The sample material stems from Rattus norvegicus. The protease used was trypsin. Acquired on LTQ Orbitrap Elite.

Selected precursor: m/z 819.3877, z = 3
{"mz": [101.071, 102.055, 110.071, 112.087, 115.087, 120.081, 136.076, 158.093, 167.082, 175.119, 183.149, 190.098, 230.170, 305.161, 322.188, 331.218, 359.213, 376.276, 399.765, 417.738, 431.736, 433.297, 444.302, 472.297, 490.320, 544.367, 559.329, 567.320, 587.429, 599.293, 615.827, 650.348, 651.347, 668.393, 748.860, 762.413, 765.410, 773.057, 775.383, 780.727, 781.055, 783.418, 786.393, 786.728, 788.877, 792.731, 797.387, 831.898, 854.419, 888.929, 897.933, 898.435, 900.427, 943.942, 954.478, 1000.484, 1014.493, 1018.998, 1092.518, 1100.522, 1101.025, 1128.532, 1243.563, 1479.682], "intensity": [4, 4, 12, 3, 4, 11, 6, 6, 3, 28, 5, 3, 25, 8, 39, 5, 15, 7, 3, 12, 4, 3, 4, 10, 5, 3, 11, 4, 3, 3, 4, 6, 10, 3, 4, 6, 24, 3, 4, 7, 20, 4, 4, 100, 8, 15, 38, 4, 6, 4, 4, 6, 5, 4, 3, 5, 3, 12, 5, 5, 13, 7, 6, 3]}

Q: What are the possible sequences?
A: [TMT6plex]-ELSHS[Phospho]PPRDNSFESLEFR
Confidence: confident

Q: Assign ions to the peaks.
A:
786.728  p-98^3+
322.188  y2
797.387  y13^2+
175.119  y1
230.170  cleaved tag
765.410  b5-98
359.213  b1
110.071  immonium H
1018.998  b16-98^2+
559.329  b3
120.081  immonium F
472.297  b2
651.347  y5
788.877  y13-17^2+
305.161  y2-17
1128.532  y9
158.093  y1-17
854.419  b13-98^2+
1243.563  y10
898.435  b14-98^2+ isotope
331.218  a1
1000.484  y17-98^2+
900.427  y15-98^2+
748.860  y12^2+
431.736  b6-98^2+
897.933  b14-98^2+
831.898  y14-98^2+
102.055  immonium E
444.302  a2
615.827  b9-98^2+
943.942  y16-98^2+
112.087  immonium R-17
954.478  b15-98^2+
1479.682  y12-17
1014.493  y8

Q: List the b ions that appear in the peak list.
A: b1, b2 and b3.